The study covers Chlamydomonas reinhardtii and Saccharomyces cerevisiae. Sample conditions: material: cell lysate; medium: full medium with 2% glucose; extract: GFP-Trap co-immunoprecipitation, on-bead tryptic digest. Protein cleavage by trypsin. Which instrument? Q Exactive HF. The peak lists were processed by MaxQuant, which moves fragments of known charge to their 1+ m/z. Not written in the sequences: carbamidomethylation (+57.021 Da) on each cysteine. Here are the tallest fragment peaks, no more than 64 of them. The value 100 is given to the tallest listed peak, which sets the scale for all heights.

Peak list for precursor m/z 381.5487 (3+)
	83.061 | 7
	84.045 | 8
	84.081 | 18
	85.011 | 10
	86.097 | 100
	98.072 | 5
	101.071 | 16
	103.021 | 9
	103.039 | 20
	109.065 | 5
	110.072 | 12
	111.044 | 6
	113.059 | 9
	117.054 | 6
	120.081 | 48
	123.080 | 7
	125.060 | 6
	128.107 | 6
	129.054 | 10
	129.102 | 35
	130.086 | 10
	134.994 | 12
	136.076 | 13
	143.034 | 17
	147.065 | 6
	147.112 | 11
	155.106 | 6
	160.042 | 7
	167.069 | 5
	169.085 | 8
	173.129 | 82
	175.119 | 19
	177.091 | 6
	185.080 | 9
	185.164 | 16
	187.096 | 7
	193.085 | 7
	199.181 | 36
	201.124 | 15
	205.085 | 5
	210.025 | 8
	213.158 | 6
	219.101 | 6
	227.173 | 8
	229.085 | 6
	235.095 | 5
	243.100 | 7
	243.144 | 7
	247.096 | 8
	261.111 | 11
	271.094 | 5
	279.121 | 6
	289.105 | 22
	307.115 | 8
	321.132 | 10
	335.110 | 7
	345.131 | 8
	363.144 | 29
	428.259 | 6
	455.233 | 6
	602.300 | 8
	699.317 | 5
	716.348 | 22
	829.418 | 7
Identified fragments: y1 (147.112), y4 (455.233), y5 (602.300), y6 (716.348), y7 (829.418), b2 (201.124), y1-H2O (129.102), y1-NH3 (130.086), y6-NH3 (699.317), a2 (173.129), imm(K-NH3) (84.081), imm(L/I) (86.097), imm(H) (110.072), imm(F) (120.081)
Likeliest peptide: TVLLNFNGHK [almost certain, 99%]
Elemental formula: C52H83N15O14
Theoretical neutral mass: 1141.6244 Da
Cleavages seen: 6 of 9
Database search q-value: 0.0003